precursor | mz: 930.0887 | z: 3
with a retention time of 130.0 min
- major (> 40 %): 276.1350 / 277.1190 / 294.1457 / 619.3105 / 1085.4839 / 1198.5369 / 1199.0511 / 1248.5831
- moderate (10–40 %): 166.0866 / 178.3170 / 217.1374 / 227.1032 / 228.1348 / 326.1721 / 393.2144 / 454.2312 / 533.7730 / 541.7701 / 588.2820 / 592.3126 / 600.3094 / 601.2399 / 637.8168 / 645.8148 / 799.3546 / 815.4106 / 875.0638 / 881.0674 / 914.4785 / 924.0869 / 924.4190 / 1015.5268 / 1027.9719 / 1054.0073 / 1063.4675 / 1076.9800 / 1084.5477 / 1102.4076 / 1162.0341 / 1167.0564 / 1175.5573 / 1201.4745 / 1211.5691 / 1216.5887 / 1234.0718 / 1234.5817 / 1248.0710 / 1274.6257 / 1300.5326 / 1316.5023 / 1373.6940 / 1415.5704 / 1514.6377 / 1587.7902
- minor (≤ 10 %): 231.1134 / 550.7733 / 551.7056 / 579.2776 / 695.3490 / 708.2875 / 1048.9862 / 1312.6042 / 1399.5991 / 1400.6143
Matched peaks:
166.0866 → y1
217.1374 → a2
227.1032 → internal PE
228.1348 → internal VQ
276.1350 → y2-18
277.1190 → y2-17
294.1457 → y2
326.1721 → internal PEV
393.2144 → y3
454.2312 → internal PEVQ
579.2776 → b10-18^2
588.2820 → b10^2
619.3105 → y5
637.8168 → b11^2
815.4106 → b7
914.4785 → b8
924.0869 → precursor-18^3
924.4190 → precursor-17^3
1015.5268 → b9
1027.9719 → b18^2
1085.4839 → b19^2
1102.4076 → y9
1175.5573 → b10
1198.5369 → b21^2
1201.4745 → y10
1248.0710 → b22^2
1248.5831 → b22^2 13C
1274.6257 → b11
1316.5023 → y11
1373.6940 → b12
1415.5704 → y12
1514.6377 → y13
1587.7902 → b14
Proposed sequence: MISRTPEVTC(cam)VVVDVSQDDPEVQF and a calcium ion in place of two protons (+37.947 Da), position not fixed by the fragments
Match probability: 0.90
Precursor neutral mass: 2787.244 Da

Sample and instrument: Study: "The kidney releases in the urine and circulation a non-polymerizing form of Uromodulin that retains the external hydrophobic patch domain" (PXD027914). organism=Homo sapiens. Conditions of this sample: method: Orbitrap Fusion Lumos, chymotrypsin digest, EThcD. Enzyme: chymotrypsin. Fragmentation was carried out by HCD.